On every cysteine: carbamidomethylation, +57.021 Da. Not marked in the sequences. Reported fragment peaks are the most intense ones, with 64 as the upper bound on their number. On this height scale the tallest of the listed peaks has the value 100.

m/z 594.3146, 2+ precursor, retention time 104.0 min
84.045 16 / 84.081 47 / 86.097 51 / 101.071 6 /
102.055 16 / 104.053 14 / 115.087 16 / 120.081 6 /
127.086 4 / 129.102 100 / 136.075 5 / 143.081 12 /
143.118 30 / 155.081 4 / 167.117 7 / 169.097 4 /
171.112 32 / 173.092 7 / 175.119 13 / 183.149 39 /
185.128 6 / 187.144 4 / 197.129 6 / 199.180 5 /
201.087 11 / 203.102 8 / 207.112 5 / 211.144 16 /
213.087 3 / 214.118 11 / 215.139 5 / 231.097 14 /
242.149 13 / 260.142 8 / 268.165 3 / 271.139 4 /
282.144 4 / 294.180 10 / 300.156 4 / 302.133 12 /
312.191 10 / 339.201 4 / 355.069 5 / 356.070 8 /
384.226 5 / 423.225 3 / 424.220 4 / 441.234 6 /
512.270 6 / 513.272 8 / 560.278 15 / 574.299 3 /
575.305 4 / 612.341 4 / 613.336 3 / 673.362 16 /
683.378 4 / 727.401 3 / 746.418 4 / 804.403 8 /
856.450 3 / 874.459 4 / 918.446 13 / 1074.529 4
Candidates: {"IGVNMINAAER": "99%"}
Modifications: none | Formula: C49H86N16O16S | Calculated monoisotopic mass: 1186.6128 Da | Intensity explained: 32% | Backbone bonds with an ion: 7 of 10 | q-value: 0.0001 | Precursor neutral mass: 1186.615 Da | Order taken from the database: N7-E10
Assigned peaks: y1 (175.119), y5 (560.278), y6 (673.362), y7 (804.403), y8 (918.446), y10 (1074.529), b2 (171.112), b4 (384.226), a2 (143.118), int(GVN) (271.139), E-18 immonium (84.045), L/I immonium (86.097), E immonium (102.055), M immonium (104.053)

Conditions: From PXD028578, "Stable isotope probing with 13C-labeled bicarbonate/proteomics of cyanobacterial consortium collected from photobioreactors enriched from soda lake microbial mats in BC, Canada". Protein digestion was performed with trypsin. Data were collected with HCD fragmentation on Q Exactive.